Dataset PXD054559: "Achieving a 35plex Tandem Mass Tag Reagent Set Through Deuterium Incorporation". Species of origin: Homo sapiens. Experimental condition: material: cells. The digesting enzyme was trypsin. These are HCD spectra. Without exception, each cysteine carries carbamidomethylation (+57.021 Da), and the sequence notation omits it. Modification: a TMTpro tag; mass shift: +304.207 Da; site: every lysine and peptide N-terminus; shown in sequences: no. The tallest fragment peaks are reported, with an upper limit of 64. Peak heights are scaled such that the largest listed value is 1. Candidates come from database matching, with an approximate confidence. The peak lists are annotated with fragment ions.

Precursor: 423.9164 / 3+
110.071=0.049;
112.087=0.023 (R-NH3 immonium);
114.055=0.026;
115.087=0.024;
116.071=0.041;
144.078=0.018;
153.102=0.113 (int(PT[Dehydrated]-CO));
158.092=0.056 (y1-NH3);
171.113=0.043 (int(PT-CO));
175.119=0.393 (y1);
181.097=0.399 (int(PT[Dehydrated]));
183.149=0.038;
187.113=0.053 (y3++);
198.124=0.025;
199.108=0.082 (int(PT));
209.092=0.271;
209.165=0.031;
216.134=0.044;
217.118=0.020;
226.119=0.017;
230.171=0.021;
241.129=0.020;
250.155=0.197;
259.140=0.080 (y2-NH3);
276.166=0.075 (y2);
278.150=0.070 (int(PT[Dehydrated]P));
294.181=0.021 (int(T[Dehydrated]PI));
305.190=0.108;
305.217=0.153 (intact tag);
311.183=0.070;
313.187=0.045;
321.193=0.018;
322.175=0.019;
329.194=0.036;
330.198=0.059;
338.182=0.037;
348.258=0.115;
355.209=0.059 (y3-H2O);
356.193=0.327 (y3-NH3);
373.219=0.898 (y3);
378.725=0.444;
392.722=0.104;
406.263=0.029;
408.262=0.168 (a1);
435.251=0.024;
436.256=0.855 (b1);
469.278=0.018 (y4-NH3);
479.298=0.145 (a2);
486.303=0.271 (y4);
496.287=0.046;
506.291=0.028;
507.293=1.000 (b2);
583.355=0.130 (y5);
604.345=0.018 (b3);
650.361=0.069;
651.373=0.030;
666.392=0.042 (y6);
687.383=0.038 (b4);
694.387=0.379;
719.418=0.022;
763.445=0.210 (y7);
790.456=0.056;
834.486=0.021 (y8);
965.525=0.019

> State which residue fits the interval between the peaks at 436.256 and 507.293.
Delta = 71.037; match: alanine (A) (residue mass 71.037).

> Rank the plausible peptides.
MAPT[Dehydrated]PIPTR
Certainty: strong, 90%
Alternatives: n/a

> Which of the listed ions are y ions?
y1, y2, y3, y4, y5, y6, y7 and y8.